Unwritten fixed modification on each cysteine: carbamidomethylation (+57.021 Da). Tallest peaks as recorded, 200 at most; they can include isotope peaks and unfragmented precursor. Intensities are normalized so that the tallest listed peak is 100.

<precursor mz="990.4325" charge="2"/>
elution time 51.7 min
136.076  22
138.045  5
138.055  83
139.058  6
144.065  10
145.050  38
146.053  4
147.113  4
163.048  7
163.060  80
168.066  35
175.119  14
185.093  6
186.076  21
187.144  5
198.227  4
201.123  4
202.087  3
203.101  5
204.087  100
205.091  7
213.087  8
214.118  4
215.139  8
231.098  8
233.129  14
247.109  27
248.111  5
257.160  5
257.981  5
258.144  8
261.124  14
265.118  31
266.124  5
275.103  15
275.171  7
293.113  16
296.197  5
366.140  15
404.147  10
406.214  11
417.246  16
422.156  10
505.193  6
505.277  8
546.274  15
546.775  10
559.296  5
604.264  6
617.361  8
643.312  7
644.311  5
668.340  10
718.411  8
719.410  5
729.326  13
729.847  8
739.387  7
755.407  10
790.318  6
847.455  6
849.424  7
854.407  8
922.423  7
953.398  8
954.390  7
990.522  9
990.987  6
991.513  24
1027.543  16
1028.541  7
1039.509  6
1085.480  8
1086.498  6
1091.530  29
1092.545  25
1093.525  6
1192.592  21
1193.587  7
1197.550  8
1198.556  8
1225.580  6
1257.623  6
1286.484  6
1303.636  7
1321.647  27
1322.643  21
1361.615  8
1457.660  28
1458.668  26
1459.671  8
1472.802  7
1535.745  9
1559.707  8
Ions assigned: 147.113 y1+ +K | 275.171 y2+ +Q | 406.214 y3+ +M | 505.277 y4+ +V | 668.340 y5+ +Y | 739.387 y6+ +A | 854.407 y7+ +D | 1197.550 y10+ +LDD | 1457.660 y12+ +PY | 729.326 y12++ | 293.113 b2+ +EY | 422.156 b3+ +E | 257.160 y2-H2O+ | 258.144 y2-NH3+ | 275.103 b2-H2O+ | 404.147 b3-H2O+ | 505.193 b4-H2O+ | 265.118 a2+ | 604.264 int(PYLDD) | 136.076 imm Y | 266.124 a2+ isotope | 1198.556 y10+ isotope | 1458.668 y12+ isotope | 1459.671 y12+ 2nd isotope
Assignment: EYETPYLDDDAYVMQK, 0.99
Modified residues: none
Calculated monoisotopic mass: 1978.8506 Da
Intensity explained: 23%
Cleavages seen: 11 of 15
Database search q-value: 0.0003
Residues the ladder does not order: E1-Y2, P5-Y6, L7-D9

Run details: Digestion: trypsin. The data were collected using HCD fragmentation.